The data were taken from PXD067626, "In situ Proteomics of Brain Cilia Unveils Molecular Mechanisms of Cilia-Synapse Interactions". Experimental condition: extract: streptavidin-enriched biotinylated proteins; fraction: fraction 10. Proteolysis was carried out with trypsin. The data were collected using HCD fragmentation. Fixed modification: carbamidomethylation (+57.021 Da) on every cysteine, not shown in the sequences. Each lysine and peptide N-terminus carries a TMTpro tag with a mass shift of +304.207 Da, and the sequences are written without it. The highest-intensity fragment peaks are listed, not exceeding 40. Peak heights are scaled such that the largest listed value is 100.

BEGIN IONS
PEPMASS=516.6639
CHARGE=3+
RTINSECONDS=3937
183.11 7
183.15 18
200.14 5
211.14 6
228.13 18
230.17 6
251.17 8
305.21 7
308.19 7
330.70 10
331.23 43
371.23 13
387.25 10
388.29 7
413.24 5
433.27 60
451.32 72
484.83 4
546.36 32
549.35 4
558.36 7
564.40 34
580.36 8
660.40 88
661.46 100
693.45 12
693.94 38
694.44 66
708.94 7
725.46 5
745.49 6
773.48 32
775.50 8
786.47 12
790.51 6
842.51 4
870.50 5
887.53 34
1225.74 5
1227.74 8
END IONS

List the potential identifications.
QINLNPLK (confident)

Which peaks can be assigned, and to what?
int PL-28 (183.15), int IN-28 (200.14), int PL (211.14), int IN (228.13), intact tag (305.21), y3^2 (331.23), b1 (433.27), y1 (451.32), b2 (546.36), y7^2 (558.36), y2 (564.40), b3 (660.40), y3 (661.46), a4 (745.49), b4 (773.48), y4 (775.50), b5-17 (870.50), b5 (887.53)

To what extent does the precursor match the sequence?
The mass error is +0.4 ppm, as the calculated m/z is 516.6637.

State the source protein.
Synaptophysin-like protein 1 (Sypl1, O09117), residues 23 to 30.